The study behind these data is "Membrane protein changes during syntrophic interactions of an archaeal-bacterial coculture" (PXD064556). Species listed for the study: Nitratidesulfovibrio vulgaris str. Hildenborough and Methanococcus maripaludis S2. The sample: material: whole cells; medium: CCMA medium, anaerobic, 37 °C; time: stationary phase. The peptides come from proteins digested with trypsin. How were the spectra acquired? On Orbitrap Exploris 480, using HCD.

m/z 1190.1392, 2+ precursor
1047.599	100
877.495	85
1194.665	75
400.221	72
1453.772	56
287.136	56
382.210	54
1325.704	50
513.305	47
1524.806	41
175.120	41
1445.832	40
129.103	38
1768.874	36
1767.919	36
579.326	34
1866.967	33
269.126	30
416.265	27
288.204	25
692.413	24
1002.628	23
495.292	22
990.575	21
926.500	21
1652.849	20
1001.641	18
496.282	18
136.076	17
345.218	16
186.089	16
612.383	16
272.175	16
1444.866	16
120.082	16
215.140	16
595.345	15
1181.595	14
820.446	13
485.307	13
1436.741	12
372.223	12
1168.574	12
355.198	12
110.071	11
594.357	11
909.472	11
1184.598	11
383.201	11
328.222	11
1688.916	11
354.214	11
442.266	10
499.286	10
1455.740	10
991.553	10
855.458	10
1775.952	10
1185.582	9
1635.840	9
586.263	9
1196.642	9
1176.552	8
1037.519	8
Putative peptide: ANTLIVDQAQMFGLGQLYQLR
Confidence: 0.99
Modified residues: none
Chemical formula: C106H171N29O31S
Precursor mass error: +9.3 ppm
Intensity explained: 77%
Bonds covered: 18 of 20
Protein: Transcription-repair-coupling factor (mfd, Q72AT7)
Measured neutral mass: 2378.264 Da
What each peak is: y1 = 175.120; y2 = 288.204; y3 = 416.265; y4 = 579.326; y5 = 692.413; y7 = 877.495; y8 = 990.575; y9 = 1047.599; y10 = 1194.665; y11 = 1325.704; y12 = 1453.772; y13 = 1524.806; y14 = 1652.849; y15 = 1767.919; y16 = 1866.967; b2 = 186.089; b3 = 287.136; b4 = 400.221; b5 = 513.305; b6 = 612.383; b8 = 855.458; b9 = 926.500; b11 = 1185.582; y12-17 = 1436.741; y14-17 = 1635.840; b3-18 = 269.126; b4-18 = 382.210; b5-18 = 495.292; b5-17 = 496.282; b6-18 = 594.357; b6-17 = 595.345; b9-17 = 909.472; b10-17 = 1037.519; b11-17 = 1168.574; a4 = 372.223; a5 = 485.307; int(TL) = 215.140; int(TLI) = 328.222; int(NTLI) = 442.266; immonium F = 120.082; immonium Y = 136.076